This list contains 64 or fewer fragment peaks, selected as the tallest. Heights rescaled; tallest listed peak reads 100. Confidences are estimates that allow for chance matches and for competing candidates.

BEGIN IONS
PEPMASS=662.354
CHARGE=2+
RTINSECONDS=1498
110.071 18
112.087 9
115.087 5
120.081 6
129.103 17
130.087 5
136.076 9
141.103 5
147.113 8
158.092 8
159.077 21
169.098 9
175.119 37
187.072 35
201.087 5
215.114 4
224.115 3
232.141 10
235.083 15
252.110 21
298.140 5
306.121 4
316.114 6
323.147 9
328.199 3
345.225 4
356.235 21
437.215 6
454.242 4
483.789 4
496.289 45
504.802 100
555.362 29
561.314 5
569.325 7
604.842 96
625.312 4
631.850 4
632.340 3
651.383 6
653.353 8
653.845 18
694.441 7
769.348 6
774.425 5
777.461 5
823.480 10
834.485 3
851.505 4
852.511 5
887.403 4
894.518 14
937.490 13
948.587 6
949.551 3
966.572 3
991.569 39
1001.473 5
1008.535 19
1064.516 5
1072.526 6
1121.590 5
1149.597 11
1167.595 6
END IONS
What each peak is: 175.119 y1+, 232.141 y2+, 345.225 y3+, 555.362 y5+, 356.235 y6++, 504.802 y9++, 569.325 y10++, 604.842 y11++, 187.072 b2+, 316.114 b3+, 769.348 b7+, 1149.597 b11+, 158.092 y1-NH3+, 215.114 y2-NH3+, 328.199 y3-NH3+, 694.441 y6-NH3+, 823.480 y7-NH3+, 894.518 y8-NH3+, 991.569 y9-NH3+, 496.289 y9-NH3++, 159.077 a2+, 1121.590 a11+, 653.353 precursor-H2O++, 653.845 precursor-NH3++, 141.103 int PA-CO, 169.098 int PA, 201.087 int AE, 298.140 int AEP, 454.242 int PAER, 112.087 immonium R-NH3
Interpretation: DAEPAERPILGR (very strong, 99%)
Chemical formula: C56H94N18O19
Monoisotopic mass: 1322.6943 Da
Share of listed intensity explained: 70%
Cleavages seen: 8 of 11
Precursor neutral mass: 1322.693 Da
Order not fixed by the main ion series: P4-E6, P8-I9

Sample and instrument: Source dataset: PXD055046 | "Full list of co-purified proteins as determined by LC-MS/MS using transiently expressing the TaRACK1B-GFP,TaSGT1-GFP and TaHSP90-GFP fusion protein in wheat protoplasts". The sample material stems from Triticum aestivum. Conditions of this sample: material: protoplasts; genotype: transient expression of TaSGT1-GFP; treatment: bait TaSGT1-GFP; time: 16 h after transfection; extract: immunoprecipitation eluate. The protease used was trypsin. Fragment ions were generated by HCD.